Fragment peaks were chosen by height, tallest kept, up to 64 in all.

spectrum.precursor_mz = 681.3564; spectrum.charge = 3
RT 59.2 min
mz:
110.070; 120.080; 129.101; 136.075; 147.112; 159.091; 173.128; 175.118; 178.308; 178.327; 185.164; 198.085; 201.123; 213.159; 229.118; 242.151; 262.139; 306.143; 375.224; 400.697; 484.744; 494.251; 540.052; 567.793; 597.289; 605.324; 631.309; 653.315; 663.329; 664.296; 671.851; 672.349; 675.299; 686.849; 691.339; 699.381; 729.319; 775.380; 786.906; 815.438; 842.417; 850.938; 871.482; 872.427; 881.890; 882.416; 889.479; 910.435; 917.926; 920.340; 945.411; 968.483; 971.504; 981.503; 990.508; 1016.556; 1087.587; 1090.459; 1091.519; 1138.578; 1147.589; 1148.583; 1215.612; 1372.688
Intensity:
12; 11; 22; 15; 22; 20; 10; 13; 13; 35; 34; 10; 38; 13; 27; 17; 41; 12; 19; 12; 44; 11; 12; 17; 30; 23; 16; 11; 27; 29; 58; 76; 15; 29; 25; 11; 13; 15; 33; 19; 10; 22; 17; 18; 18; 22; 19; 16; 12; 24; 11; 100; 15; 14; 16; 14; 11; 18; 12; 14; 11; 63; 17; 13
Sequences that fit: {"EVIQSLYAAVPAHTAADGTK": "99%"}
Mods: none | Formula: C90H144N24O30 | Monoisotopic mass: 2041.0480 Da | Error: -0.3 ppm | Backbone bonds with an ion: 10 of 19 | Order taken from the database: E1-V2, S5-L6, A9-V10, P11-A12, T14-T19
Fragment ions:
y10 968.483
y10^2+ 484.744
a2 201.123
y16^2+ 786.906
y14^2+ 686.849
y7 663.329
b2 229.118
y13^2+ 605.324
y1-H2O 129.101
y17^2+ 850.938
y1 147.112
b7-H2O 815.438
internal-AAV 242.151
immonium Y 136.075
y12 1138.578
y14 1372.688
internal-YAA 306.143
immonium H 110.070
y8^2+ 400.697
y17-NH3^2+ 842.417

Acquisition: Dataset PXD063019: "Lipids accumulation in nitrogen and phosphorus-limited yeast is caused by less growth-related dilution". The study's record names Yarrowia lipolytica and Rhodotorula toruloides. Recorded for this sample: strain: IFO0880; material: cells; method: label-free data-dependent acquisition, Orbitrap Fusion Lumos. Protein digestion was performed with trypsin. Precursors were fragmented using HCD.